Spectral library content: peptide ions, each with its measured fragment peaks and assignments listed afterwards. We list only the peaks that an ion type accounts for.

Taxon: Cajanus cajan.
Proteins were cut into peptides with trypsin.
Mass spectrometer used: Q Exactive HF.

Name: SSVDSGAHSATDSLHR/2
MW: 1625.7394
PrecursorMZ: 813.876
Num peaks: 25
175.071 10 b2
175.119 36 y1
256.129 6 b3-H2O
312.177 6 y2
503.245 11 y9-H2O²⁺
512.250 23 y9²⁺
512.293 69 y4
576.281 18 y11²⁺
619.794 33 y12²⁺
627.321 8 y5
677.312 10 y13²⁺
713.319 17 a8
726.845 8 y14²⁺
728.367 21 y6
741.316 10 b8
799.397 37 y7
804.868 11 precursor-H2O²⁺
868.425 9 y8-H2O
886.437 100 y8
1023.493 57 y9
1094.533 11 y10
1115.456 11 b12
1151.552 32 y11
1238.588 24 y12
1353.606 9 y13
How sure: very strong, 99%

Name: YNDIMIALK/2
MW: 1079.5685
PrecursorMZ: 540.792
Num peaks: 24
130.086 10 y1-NH3
136.076 100 immonium Y
147.113 15 y1
185.128 5 int. IA
201.123 5 int. DI-CO
217.137 4 int. IM-CO
229.119 5 int. DI
245.131 4 int. IM
260.197 8 y2
261.086 8 b2-NH3
278.113 8 b2
316.169 10 int. MIA
331.234 14 y3
343.162 9 int. NDI
360.158 8 int. DIM
393.139 4 b3
429.252 3 int. IMIA
444.317 11 y4
473.244 3 int. DIMI
474.200 3 int. NDIM
575.357 15 y5
688.443 4 y6
803.471 14 y7
917.512 10 y8
How sure: very strong, 99%

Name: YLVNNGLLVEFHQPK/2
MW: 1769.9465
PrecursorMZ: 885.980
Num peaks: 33
136.076 70 immonium Y
143.118 12 int. GL-CO
147.113 12 y1
171.113 15 int. GL
214.119 9 int. VN
226.155 8 y2-H2O
229.093 15 int. NN
244.166 33 y2
249.160 100 a2
266.125 26 int. HQ
277.154 78 b2
285.134 10 int. FH
285.155 7 int. NGL
286.114 13 int. NNG
354.214 14 y3-H2O
355.197 24 y3-NH3
372.225 10 y3
376.222 9 b3
399.198 7 int. NNGL
413.193 23 int. FHQ
509.283 21 y4
513.245 9 int. VEFH
542.234 17 int. EFHQ
644.304 17 b6-NH3
656.351 22 y5
785.393 31 y6
997.546 48 y8
1110.629 10 y9
1167.652 23 y10
1281.693 14 y11
1378.713 8 y12-NH3
1395.737 22 y12
1494.805 9 y13
How sure: very strong, 99%

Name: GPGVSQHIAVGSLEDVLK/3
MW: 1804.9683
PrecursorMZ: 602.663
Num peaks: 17
130.086 25 y1-NH3
147.113 39 y1
155.081 56 b2
212.103 37 b3
260.196 29 y2
353.156 33 int. SQH
466.239 17 int. SQHI
474.291 21 y4
537.277 17 b12-NH3²⁺
663.319 36 b7
716.415 17 y6
803.449 18 y7
826.448 19 y16²⁺
860.468 100 y8
959.537 48 y9
1030.578 73 y10
1143.659 22 y11
How sure: very strong, 99%